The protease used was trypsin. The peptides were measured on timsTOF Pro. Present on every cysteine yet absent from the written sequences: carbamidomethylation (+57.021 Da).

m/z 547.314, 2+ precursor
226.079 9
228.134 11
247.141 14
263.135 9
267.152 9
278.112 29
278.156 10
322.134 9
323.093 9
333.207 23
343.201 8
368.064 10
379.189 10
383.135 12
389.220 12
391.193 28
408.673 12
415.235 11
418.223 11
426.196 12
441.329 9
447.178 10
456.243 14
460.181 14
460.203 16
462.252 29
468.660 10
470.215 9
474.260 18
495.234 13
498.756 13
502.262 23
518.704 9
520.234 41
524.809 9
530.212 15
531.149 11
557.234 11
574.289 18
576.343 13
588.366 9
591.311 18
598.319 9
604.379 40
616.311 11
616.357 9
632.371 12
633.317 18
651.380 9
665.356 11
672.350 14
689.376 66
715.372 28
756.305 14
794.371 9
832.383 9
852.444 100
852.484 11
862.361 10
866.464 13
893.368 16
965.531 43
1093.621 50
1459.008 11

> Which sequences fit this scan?
KIYNIEVSK (confident)

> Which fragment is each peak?
y(3) +VSK at 333.207, y(4) +E at 462.252, y(6) +NI at 689.376, y(7) +Y at 852.444, y(8) +I at 965.531, b(5) at 632.371, b(8)(2+) +EVS at 474.260, y(6)-NH3 at 672.350, b(4)-NH3 at 502.262, a(5) at 604.379, precursor at 1093.621, internal IYN at 391.193, internal NIEV at 456.243, internal YNIE at 520.234